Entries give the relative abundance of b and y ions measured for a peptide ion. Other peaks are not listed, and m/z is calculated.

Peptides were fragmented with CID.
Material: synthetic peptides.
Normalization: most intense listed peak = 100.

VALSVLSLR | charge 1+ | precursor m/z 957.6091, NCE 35
add_peak(284.197, 15) b3
add_peak(288.203, 20) y2
add_peak(371.229, 72) b4
add_peak(375.235, 49) y3
add_peak(470.297, 100) b5
add_peak(488.319, 66) y4
add_peak(583.381, 47) b6
add_peak(587.388, 81) y5
add_peak(670.413, 33) b7
add_peak(674.420, 78) y6
add_peak(783.497, 20) b8
add_peak(787.504, 62) y7
add_peak(858.541, 23) y8

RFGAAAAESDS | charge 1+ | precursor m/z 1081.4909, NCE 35
add_peak(304.177, 1) b2
add_peak(308.109, 1) y3
add_peak(361.198, 1) b3
add_peak(432.235, 1) b4
add_peak(437.151, 1) y4
add_peak(503.272, 1) b5
add_peak(508.189, 1) y5
add_peak(574.310, 1) b6
add_peak(579.226, 1) y6
add_peak(645.347, 2) b7
add_peak(650.263, 1) y7
add_peak(721.300, 1) y8
add_peak(774.389, 16) b8
add_peak(778.321, 1) y9
add_peak(861.421, 3) b9
add_peak(925.390, 1) y10
add_peak(976.448, 100) b10

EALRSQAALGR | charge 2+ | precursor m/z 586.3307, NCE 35
add_peak(175.119, 7) y1
add_peak(201.087, 4) b2
add_peak(232.140, 8) y2
add_peak(244.153, 3) y5 2+
add_peak(279.156, 1) b5 2+
add_peak(308.182, 1) y6 2+
add_peak(314.171, 1) b3
add_peak(343.185, 1) b6 2+
add_peak(345.224, 6) y3
add_peak(378.704, 1) b7 2+
add_peak(414.222, 2) b8 2+
add_peak(416.262, 11) y4
add_peak(429.749, 4) y8 2+
add_peak(470.272, 12) b4
add_peak(486.291, 8) y9 2+
add_peak(487.299, 18) y5
add_peak(499.275, 8) b10 2+
add_peak(521.809, 100) y10 2+
add_peak(557.304, 8) b5
add_peak(615.357, 10) y6
add_peak(685.363, 8) b6
add_peak(702.389, 38) y7
add_peak(756.400, 8) b7
add_peak(827.437, 19) b8
add_peak(858.490, 1) y8
add_peak(940.521, 17) b9
add_peak(971.574, 3) y9
add_peak(997.543, 20) b10
add_peak(1042.612, 3) y10

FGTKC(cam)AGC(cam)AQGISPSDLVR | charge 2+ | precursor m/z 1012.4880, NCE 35
add_peak(387.271, 15) y3
add_peak(434.240, 1) b4
add_peak(472.264, 1) y9 2+
add_peak(502.298, 2) y4
add_peak(536.293, 1) y10 2+
add_peak(541.231, 1) b10 2+
add_peak(569.742, 1) b11 2+
add_peak(589.330, 3) y5
add_peak(594.270, 6) b5
add_peak(626.284, 1) b12 2+
add_peak(651.827, 3) y12 2+
add_peak(665.308, 12) b6
add_peak(686.383, 49) y6
add_peak(718.326, 2) b14 2+
add_peak(722.329, 6) b7
add_peak(773.415, 100) y7
add_peak(819.356, 1) b16 2+
add_peak(859.919, 19) y16 2+
add_peak(875.898, 3) b17 2+
add_peak(882.360, 12) b8
add_peak(886.499, 15) y8
add_peak(910.443, 14) y17 2+
add_peak(925.432, 5) b18 2+
add_peak(938.954, 19) y18 2+
add_peak(943.521, 64) y9
add_peak(953.397, 14) b9
add_peak(1071.579, 20) y10
add_peak(1081.455, 22) b10
add_peak(1138.477, 8) b11
add_peak(1142.616, 23) y11
add_peak(1251.561, 53) b12
add_peak(1302.647, 14) y12
add_peak(1338.593, 36) b13
add_peak(1359.669, 47) y13
add_peak(1430.706, 31) y14
add_peak(1522.678, 2) b15
add_peak(1590.736, 42) y15
add_peak(1637.705, 28) b16
add_peak(1750.789, 3) b17
add_peak(1819.879, 1) y17
add_peak(1849.857, 15) b18
add_peak(1876.900, 1) y18

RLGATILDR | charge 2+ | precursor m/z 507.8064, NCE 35
add_peak(175.119, 35) y1
add_peak(250.153, 1) b5 2+
add_peak(270.192, 1) b2
add_peak(290.146, 1) y2
add_peak(327.214, 1) b3
add_peak(398.251, 2) b4
add_peak(403.230, 2) y3
add_peak(420.751, 1) b8 2+
add_peak(499.299, 78) b5
add_peak(516.314, 1) y4
add_peak(612.383, 13) b6
add_peak(617.362, 2) y5
add_peak(688.399, 2) y6
add_peak(725.467, 16) b7
add_peak(745.420, 11) y7
add_peak(840.494, 100) b8
add_peak(858.504, 20) y8

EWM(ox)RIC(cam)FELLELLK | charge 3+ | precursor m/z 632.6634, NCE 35
add_peak(187.144, 1) y3 2+
add_peak(260.197, 6) y2
add_peak(308.207, 4) y5 2+
add_peak(310.136, 1) b4 2+
add_peak(316.129, 9) b2
add_peak(364.749, 6) y6 2+
add_peak(366.679, 17) b5 2+
add_peak(373.281, 11) y3
add_peak(429.271, 8) y7 2+
add_peak(463.165, 2) b3
add_peak(502.324, 55) y4
add_peak(520.228, 10) b7 2+
add_peak(582.820, 6) y9 2+
add_peak(584.749, 9) b8 2+
add_peak(615.408, 100) y5
add_peak(619.266, 12) b4
add_peak(641.291, 3) b9 2+
add_peak(697.833, 5) b10 2+
add_peak(717.413, 47) y11 2+
add_peak(728.492, 46) y6
add_peak(732.350, 3) b5
add_peak(762.355, 4) b11 2+
add_peak(790.931, 4) y12 2+
add_peak(818.897, 5) b12 2+
add_peak(857.534, 34) y7
add_peak(875.439, 30) b13 2+
add_peak(892.380, 5) b6
add_peak(1004.603, 41) y8
add_peak(1039.449, 2) b7
add_peak(1164.633, 16) y9
add_peak(1168.491, 1) b8
add_peak(1277.717, 1) y10
add_peak(1281.575, 1) b9